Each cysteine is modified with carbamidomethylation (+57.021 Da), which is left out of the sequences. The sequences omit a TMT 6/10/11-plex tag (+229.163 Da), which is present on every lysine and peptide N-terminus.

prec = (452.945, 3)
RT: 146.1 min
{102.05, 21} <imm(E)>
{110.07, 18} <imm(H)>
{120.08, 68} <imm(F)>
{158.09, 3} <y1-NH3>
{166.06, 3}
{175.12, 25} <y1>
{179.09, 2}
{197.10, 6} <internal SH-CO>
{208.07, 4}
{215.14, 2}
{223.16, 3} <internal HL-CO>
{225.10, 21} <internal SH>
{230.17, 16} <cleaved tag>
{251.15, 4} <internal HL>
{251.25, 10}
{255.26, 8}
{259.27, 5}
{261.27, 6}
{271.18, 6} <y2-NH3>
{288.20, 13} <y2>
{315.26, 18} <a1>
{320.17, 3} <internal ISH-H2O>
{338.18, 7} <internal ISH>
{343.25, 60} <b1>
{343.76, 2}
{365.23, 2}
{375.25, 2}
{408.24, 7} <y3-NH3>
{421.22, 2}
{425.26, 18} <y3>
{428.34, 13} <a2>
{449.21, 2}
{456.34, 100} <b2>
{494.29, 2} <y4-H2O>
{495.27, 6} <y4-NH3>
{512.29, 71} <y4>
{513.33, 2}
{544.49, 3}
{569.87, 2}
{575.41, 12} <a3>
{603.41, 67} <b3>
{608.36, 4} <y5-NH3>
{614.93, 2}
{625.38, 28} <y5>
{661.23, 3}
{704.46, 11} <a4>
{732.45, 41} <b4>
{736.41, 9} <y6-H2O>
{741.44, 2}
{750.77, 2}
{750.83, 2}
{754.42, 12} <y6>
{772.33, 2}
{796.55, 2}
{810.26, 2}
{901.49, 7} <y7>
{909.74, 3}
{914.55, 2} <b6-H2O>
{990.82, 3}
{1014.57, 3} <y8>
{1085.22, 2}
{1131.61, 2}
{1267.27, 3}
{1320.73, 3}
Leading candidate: LLFEISHLR [firm]
Mods: only the fixed ones; Calculated monoisotopic mass: 1355.8128 Da; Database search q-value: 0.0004; Stretches of unproven order: none

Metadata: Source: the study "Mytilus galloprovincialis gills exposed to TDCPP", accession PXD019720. The sample originates from Mytilus galloprovincialis. Experimental condition: run type: fraction series; material: gills; mixed conditions: control, solvent control (acetone) and TDCPP 10 µg/L at 7 and 28 days; extract: high pH reversed-phase peptide fraction; fraction: fraction 8. Protease for the digest: trypsin. Spectra were acquired on LTQ Orbitrap Elite.